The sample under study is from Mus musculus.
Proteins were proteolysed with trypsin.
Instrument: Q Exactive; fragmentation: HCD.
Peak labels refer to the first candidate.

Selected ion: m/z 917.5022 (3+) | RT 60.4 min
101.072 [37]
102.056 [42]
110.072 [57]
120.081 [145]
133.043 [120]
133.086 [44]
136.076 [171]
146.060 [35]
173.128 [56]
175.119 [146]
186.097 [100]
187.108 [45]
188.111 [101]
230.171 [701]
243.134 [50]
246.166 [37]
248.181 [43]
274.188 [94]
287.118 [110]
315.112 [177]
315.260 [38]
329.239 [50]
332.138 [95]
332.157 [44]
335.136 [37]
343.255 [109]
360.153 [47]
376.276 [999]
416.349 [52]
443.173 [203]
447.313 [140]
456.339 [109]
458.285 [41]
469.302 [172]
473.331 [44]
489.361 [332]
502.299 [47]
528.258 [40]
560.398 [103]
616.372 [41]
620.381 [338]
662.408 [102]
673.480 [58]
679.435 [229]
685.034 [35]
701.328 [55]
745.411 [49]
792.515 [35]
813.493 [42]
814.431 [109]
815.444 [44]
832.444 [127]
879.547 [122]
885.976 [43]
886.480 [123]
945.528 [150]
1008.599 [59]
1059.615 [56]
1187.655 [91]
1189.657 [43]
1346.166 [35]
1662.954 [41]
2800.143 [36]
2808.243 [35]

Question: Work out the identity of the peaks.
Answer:
101.072	Q immonium
102.056	E immonium
133.043	C(cam) immonium
230.171	whole tag
315.112	PGC[Carbamidomethyl] internal
315.260	a1
343.255	b1
376.276	y1
443.173	PGC[Carbamidomethyl]Q internal
456.339	b2
489.361	y2
616.372	b3
662.408	y3-NH3
679.435	y3
745.411	b4
792.515	y4
814.431	b5-H2O
832.444	b5
879.547	y5
945.528	b6
1008.599	y6
1187.655	b8

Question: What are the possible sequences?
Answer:
* [TMT6plex]-LLC[Carbamidomethyl]ESLLEPGC[Carbamidomethyl]QLESLW[Trp->Kynurenin]IK[TMT6plex]	90%